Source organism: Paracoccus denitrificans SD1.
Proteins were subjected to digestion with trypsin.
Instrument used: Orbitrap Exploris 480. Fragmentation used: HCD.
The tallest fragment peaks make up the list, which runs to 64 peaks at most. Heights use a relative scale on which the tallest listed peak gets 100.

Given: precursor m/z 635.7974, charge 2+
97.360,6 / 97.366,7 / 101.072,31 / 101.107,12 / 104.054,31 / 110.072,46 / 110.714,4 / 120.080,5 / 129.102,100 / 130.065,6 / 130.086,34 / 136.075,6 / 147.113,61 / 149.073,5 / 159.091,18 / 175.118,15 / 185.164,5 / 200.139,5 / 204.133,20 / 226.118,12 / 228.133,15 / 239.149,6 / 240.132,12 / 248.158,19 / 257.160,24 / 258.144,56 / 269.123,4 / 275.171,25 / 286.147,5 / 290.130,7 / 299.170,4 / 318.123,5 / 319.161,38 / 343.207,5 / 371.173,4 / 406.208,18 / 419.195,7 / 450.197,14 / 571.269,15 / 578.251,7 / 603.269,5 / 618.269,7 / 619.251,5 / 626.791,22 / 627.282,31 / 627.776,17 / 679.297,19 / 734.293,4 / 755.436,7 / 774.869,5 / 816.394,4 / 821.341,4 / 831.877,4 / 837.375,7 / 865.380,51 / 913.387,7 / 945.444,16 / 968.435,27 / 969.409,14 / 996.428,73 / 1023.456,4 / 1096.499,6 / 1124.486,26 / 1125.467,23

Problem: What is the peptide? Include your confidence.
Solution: ERYETWMQK
Probability correct: 0.99
Close rivals: none found

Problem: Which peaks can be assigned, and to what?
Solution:
129.102	y1-H2O
996.428	b7
147.113	y1
258.144	y2-NH3
865.380	b6
130.086	y1-NH3
101.072	immonium Q
104.054	immonium M
627.282	precursor-NH3^2
968.435	y7-NH3
1124.486	b8
275.171	y2
257.160	y2-H2O
626.791	precursor-H2O^2
679.297	b5
159.091	immonium W
406.208	y3
571.269	y8^2
101.107	immonium K
578.251	b4
290.130	int. WM-CO
136.075	immonium Y
318.123	int. WM
286.147	b2
269.123	b2-NH3

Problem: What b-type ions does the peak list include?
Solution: b2, b4, b5, b6, b7 and b8.

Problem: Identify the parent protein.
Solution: 3D-(3,5/4)-trihydroxycyclohexane-1,2-dione hydrolase (Pden_1675, A1B2M8), residues 596 to 604.

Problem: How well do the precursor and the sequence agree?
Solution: With a calculated m/z of 635.7979, the error comes to -0.8 ppm.

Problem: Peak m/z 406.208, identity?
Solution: It is y3 at m/z 406.208: the last 3 residues (MQK), charge 1+.